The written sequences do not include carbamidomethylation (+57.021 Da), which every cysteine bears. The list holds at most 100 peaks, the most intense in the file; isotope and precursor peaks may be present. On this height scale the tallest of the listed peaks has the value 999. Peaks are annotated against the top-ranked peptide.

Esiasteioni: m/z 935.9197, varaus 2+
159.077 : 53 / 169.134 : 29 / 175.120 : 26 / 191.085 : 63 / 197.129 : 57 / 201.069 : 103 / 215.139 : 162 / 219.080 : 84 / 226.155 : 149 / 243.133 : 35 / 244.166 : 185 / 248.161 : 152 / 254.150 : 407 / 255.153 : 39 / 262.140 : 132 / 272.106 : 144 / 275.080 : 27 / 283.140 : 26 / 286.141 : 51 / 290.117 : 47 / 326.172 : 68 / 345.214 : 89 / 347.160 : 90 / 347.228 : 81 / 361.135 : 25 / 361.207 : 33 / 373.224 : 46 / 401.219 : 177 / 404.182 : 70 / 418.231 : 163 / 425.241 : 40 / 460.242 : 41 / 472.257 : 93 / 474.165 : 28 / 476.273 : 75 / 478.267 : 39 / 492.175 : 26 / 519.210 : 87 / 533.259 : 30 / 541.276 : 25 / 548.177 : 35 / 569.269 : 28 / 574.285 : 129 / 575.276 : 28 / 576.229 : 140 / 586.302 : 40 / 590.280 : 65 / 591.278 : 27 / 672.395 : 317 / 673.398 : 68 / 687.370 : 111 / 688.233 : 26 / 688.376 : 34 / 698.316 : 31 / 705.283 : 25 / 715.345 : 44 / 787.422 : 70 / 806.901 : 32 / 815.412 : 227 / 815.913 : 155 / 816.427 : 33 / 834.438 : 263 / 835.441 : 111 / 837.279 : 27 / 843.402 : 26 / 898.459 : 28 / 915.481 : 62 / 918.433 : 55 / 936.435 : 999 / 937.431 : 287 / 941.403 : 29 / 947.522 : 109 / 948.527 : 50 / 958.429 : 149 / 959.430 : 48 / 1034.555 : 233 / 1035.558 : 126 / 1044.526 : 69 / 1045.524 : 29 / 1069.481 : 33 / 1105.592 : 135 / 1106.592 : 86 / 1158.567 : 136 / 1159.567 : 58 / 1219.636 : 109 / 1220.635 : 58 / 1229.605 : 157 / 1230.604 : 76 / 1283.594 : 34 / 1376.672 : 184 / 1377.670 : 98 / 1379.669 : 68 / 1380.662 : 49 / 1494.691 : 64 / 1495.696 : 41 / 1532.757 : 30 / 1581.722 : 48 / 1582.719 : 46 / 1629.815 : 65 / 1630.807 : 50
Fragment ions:
244.17: y2 +PK
345.21: y3 +T
460.24: y4 +D
574.29: y5 +N
687.37: y6 +L
834.44: y7 +F
947.52: y8 +I
1034.56: y9 +S
1105.59: y10 +A
1219.64: y11 +N
1379.67: y12 +C
1494.69: y13 +D
1581.72: y14 +S
219.08: b2 +MS
290.12: b3 +A
492.18: b5 +SD
226.16: y2-18
816.43: y7-18
201.07: b2-18
272.11: b3-18
474.17: b5-18
191.09: a2
361.14: internal SASD
688.38: y6 iso1
835.44: y7 iso1
948.53: y8 iso1
1035.56: y9 iso1
1106.59: y10 iso1
1220.64: y11 iso1
1380.66: y12 iso1
1495.70: y13 iso1
1582.72: y14 iso1
Top candidate: MSASDCNASIFLNDTPK - very strong, 99%
Modifications: only the fixed ones | Precursor error: +0.6 ppm | Share of listed intensity explained: 31% | Bond coverage: 14 of 16 | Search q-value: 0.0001 | Protein: Tryptophan--tRNA ligase, cytoplasmic (A0A8R1WEP8) | Protein's organism: Bombyx mori | Precursor neutral mass: 1869.825 Da | Stretches of unproven order: M1-S2, P16-K17

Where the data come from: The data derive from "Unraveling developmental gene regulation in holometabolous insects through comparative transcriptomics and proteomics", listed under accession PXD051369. The sample was prepared from Bombyx mori. Conditions of this sample: material: whole animal; time: egg, freshly laid (white); stage: egg. For digestion, trypsin was used. Measured on Orbitrap Exploris 480 (HCD).